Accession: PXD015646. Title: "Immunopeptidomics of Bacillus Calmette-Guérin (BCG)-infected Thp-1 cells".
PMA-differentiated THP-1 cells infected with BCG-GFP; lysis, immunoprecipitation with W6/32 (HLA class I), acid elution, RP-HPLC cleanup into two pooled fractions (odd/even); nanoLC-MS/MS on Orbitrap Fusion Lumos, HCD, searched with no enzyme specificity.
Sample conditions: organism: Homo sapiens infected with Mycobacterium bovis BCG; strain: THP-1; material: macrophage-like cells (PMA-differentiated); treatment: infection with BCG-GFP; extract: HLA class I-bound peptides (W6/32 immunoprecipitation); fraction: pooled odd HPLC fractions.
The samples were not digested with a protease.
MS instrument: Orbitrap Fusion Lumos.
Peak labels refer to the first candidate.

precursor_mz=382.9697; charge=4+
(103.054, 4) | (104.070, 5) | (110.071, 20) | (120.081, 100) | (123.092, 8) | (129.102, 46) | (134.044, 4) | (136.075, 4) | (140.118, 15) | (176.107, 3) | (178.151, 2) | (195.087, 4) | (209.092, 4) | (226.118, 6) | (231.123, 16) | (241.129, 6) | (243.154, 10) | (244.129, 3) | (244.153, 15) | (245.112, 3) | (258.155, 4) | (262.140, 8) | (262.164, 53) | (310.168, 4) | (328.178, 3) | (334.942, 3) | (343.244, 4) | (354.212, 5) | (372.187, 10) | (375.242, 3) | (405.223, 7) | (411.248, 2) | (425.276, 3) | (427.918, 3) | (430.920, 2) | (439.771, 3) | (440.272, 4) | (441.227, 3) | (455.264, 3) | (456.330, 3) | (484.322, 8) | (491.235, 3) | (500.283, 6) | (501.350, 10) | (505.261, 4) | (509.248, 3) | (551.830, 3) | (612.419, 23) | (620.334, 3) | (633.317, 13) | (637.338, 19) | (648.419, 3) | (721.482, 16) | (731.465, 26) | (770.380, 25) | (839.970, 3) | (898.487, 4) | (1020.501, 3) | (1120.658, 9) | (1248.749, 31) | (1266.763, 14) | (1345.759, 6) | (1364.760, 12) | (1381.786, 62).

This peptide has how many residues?
A total of 13 residues.

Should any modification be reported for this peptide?
No, there is none to report.

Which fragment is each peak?
134.044 y1, 262.140 y2, 505.261 y4, 633.317 y6, 770.380 y7, 898.487 y8, 1381.786 y12, 405.223 b3, 244.129 y2-H2O, 245.112 y2-NH3, 441.227 y8-NH3++, 1364.760 y12-NH3, 439.771 b7-H2O++, 372.187 internal-GAKD, 484.322 internal-TRIL, 110.071 immonium H, 120.081 immonium F

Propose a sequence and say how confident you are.
FTRILKHGAKDKD
Probability correct: 99%